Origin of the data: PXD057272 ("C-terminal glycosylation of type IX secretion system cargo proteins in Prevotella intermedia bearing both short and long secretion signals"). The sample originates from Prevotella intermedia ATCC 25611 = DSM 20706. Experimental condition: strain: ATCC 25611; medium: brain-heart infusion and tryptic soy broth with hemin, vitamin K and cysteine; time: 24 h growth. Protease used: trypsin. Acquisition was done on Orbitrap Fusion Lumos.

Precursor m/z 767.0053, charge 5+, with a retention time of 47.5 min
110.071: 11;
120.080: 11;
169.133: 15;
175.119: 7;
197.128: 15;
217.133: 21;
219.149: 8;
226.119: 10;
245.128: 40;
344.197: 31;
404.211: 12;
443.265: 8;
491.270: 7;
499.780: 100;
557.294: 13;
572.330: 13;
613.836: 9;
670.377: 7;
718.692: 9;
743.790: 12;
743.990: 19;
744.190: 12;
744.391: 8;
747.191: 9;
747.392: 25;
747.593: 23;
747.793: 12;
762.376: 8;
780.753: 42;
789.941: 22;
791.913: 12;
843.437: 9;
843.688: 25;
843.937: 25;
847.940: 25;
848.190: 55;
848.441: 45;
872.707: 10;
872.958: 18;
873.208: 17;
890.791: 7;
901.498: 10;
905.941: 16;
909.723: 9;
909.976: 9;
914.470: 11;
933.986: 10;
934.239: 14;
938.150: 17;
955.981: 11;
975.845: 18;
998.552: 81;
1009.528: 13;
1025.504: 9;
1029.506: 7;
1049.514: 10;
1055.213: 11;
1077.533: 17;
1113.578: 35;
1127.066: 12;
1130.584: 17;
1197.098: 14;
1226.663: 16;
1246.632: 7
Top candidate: VPFVPQHTLAANTDYRIDVDPAALLDPSNKFHLR
Conf.: 0.99
Also possible: none found
Mods: none
Calculated mass: 3829.9904 Da
Observed mass: 3829.990 Da
Order not fixed by the main ion series: P5-Q6, N12-D14, Y15-D20, P21-A23, S28-K30, F31-L33
Ions assigned: 499.780 [y8(2+)]; 998.552 [y8]; 780.753 [y20(3+)]; 245.128 [internal PF]; 1113.578 [y9]; 344.197 [b3]; 747.392 [y33(5+) iso1]; 747.593 [y33(5+) iso2]; 789.941 [y14(2+)]; 217.133 [internal PF-CO]; 975.845 [y26(3+)]; 938.150 [y25(3+)]; 1226.663 [y10]; 197.128 [b2]; 169.133 [a2]; 1009.528 [y27(3+)]; 557.294 [y9(2+)]; 572.330 [y4]; 747.793 [y33(5+) iso3]; 1127.066 [b20(2+)]; 1055.213 [y28(3+)]; 914.470 [y24(3+)]; 110.071 [immonium H]; 120.080 [immonium F]; 901.498 [y7]; 226.119 [internal PQ]; 613.836 [y10(2+)]; 747.191 [y33(5+)]; 443.265 [b4]; 175.119 [y1]; 491.270 [y8-NH3(2+)]; 890.791 [y23(3+)]; 1246.632 [b23(2+)]; 670.377 [y11(2+)]